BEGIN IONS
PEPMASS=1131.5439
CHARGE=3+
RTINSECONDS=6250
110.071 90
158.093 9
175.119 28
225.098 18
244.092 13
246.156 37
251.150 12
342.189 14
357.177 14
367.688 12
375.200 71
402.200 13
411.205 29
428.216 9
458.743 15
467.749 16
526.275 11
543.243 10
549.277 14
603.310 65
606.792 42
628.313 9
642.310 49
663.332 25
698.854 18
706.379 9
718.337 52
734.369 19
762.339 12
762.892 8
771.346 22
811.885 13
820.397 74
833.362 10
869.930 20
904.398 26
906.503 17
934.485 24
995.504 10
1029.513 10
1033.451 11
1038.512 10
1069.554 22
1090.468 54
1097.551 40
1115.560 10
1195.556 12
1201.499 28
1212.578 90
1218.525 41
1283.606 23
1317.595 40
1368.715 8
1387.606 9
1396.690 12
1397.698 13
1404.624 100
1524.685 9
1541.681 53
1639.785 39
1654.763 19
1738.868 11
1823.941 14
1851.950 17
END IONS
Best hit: RANPSHASLYN[+0.9840]ALQDVLHSVQGEADDLDEAR 99%
Elemental formula: C142H222N44O53
Share of listed intensity explained: 95%
Neutral mass: 3391.610 Da
Residues whose order the peaks leave open: R1-N3, P4-S5, Q14-D15, L27-D28
Fragment matches: immonium H = 110.071, y1-17 = 158.093, y1 = 175.119, int. SH = 225.098, int. QD = 244.092, y2 = 246.156, int. LH = 251.150, b3 = 342.189, int. LQD = 357.177, b7^2 = 367.688, y3 = 375.200, b8-18^2 = 402.200, b8^2 = 411.205, int. N[+0.9840]ALQ = 428.216, b9-18^2 = 458.743, b9^2 = 467.749, b5 = 526.275, b10^2 = 549.277, y5 = 603.310, b11^2 = 606.792, b12^2 = 642.310, b6 = 663.332, b13^2 = 698.854, a7 = 706.379, y6 = 718.337, b7 = 734.369, y14-18^2 = 762.339, y14^2 = 771.346, b15-17^2 = 811.885, b15^2 = 820.397, y7 = 833.362, b16^2 = 869.930, y8 = 904.398, b9 = 934.485, b19-18^2 = 1029.513, y9 = 1033.451, b19^2 = 1038.512, a10 = 1069.554, y10 = 1090.468, b10 = 1097.551, b11-17 = 1195.556, y11-17 = 1201.499, b11 = 1212.578, y11 = 1218.525, b12 = 1283.606, y12 = 1317.595, y13-17 = 1387.606, b13 = 1396.690, b13 M+1 = 1397.698, y13 = 1404.624, y14 = 1541.681, b15 = 1639.785, y15 = 1654.763, b16 = 1738.868, a17 = 1823.941, b17 = 1851.950

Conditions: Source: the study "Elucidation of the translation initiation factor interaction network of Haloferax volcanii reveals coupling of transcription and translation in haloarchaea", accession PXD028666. Taxonomy: Haloferax volcanii. Recorded for this sample: material: cytoplasmic extract, nickel affinity eluate; extract: His6-tag co-affinity isolation, tryptic digest. Proteins were cut into peptides with trypsin. Instrument and fragmentation method: LTQ Orbitrap Velos, HCD.